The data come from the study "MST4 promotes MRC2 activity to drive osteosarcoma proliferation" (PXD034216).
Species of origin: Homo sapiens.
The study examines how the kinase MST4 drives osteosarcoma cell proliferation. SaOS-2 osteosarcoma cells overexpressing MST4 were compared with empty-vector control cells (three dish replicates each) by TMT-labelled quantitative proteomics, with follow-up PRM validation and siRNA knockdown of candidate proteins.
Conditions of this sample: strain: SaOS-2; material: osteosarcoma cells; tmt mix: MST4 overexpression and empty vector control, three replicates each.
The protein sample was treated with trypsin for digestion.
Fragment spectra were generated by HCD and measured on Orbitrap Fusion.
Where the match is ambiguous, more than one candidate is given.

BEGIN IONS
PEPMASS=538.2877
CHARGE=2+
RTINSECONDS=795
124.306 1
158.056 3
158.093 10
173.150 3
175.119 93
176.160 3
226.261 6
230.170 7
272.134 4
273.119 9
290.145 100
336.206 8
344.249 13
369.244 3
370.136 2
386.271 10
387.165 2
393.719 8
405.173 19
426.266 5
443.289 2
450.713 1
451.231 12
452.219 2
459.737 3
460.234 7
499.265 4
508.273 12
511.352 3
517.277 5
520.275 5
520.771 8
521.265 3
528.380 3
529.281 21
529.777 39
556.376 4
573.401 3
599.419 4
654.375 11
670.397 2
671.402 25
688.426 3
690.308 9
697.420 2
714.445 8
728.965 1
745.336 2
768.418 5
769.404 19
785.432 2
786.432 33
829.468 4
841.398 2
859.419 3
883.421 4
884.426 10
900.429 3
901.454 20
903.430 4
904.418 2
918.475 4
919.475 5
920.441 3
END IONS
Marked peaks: y1-NH3 = 158.093, y1 = 175.119, intact tag = 230.170, y2-H2O = 272.134, y2-NH3 = 273.119, y2 = 290.145, b4++ = 336.206, b1 = 386.271, y3-H2O = 387.165, b5++ = 393.719, y3 = 405.173, b2-NH3 = 426.266, b2 = 443.289, b6++ = 451.231, a3 = 528.380, parent-H2O++ = 529.281, parent-NH3++ = 529.777, b3 = 556.376, b4-NH3 = 654.375, b4 = 671.402, y6 = 690.308, b5-H2O = 768.418, b5-NH3 = 769.404, b5 = 786.432, b6-NH3 = 884.426, b6 = 901.454
Plausible peptides:
- [TMT6plex]-RGLDDDR	99%
PTMs: a TMT 6/10/11-plex tag on the N-terminus | Mass error: -1.1 ppm | Share of listed intensity explained: 77% | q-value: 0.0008 | Species: Homo sapiens | Precursor neutral mass: 1074.561 Da